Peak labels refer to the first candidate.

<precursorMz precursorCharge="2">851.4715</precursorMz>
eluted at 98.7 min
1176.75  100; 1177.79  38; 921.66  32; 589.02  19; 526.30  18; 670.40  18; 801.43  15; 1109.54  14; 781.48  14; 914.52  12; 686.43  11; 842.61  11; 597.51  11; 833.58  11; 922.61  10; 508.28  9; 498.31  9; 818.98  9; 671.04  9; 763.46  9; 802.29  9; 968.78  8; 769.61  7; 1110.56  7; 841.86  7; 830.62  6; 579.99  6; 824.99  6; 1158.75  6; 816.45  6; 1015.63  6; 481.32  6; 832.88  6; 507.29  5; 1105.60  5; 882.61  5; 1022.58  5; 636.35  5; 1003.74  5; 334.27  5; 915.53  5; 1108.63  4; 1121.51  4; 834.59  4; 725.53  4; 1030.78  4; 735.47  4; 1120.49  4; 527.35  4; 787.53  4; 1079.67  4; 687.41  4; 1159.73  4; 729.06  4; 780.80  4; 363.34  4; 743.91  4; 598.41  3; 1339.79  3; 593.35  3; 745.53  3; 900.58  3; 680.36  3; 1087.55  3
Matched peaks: {"b4": 363.34, "a5": 498.31, "b5-H2O": 508.28, "b5": 526.30, "b5 M+1": 527.35, "y11²⁺": 589.02, "y5": 597.51, "y5 M+1": 598.41, "y12²⁺": 670.40, "b7": 680.36, "y6": 725.53, "b8-H2O": 763.46, "b8": 781.48, "p-H2O²⁺": 842.61, "y8": 921.66, "y8 M+1": 922.61, "y10": 1079.67, "b11-H2O": 1087.55, "b11": 1105.60, "y11-H2O": 1158.75, "y11": 1176.75, "y11 M+1": 1177.79, "y12": 1339.79}
Best match: SGAFYPGTPVQPVLIR
Confidence in the match: 0.99
Mods: none
Calculated monoisotopic mass: 1700.9250 Da
Share of listed intensity explained: 57%
Cleavages seen: 7 of 15
Precursor neutral mass: 1700.928 Da
Residues the ladder does not order: S1-F4, P9-V10, P12-R16

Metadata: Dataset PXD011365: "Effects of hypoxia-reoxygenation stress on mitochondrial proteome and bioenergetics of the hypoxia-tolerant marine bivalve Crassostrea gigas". Sampled organism(s): Magallana gigas. Recorded for this sample: material: gill mitochondria; extract: phosphoprotein-enriched mitochondrial proteins. Proteins were proteolysed with trypsin. Precursor fragmentation: CID. Fragment m/z values are accurate only to about 0.5.